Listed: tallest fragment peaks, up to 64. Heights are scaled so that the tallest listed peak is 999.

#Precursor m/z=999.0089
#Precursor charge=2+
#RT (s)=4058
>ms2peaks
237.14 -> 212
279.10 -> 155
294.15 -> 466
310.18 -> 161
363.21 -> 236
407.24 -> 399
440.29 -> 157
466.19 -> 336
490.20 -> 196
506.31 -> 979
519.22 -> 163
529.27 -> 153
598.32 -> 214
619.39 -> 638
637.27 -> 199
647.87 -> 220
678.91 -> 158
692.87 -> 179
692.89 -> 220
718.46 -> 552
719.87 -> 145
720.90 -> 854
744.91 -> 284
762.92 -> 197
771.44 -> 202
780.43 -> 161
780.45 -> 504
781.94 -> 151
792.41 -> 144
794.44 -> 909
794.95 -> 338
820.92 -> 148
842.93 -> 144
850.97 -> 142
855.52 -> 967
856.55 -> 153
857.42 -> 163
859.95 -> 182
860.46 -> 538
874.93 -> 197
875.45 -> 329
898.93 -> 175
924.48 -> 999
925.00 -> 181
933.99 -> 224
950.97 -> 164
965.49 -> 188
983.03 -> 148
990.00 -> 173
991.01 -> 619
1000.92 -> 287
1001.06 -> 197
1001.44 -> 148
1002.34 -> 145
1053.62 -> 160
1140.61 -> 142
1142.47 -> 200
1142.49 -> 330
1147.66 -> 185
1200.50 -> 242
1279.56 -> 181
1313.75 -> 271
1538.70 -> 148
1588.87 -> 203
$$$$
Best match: VHGLVLVHPTGTTAGFMEM
Posterior probability: 0.99
Modifications: none; Theoretical neutral mass: 1995.9910 Da; Precursor error: +6.1 ppm; Share of listed intensity explained: 45%; Observed mass: 1996.003 Da; Residues whose order the peaks leave open: V1-H2, P9-T10, G11-G15
Assignments: 237.14 -> b2, 279.10 -> y2, 294.15 -> b3, 407.24 -> b4, 506.31 -> b5, 619.39 -> b6, 647.87 -> b13-H2O²⁺, 718.46 -> b7, 720.90 -> b15²⁺, 794.44 -> b16²⁺, 855.52 -> b8, 859.95 -> b17²⁺, 924.48 -> b18²⁺, 990.00 -> precursor-H2O²⁺, 1053.62 -> b10, 1142.49 -> y11, 1279.56 -> y12

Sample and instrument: Sample organism: Adineta vaga. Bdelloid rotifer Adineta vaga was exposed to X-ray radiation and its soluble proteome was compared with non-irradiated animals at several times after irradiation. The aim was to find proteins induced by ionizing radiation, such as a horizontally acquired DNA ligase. The protein sample was treated with trypsin for digestion. The instrument in this experiment was timsTOF Pro.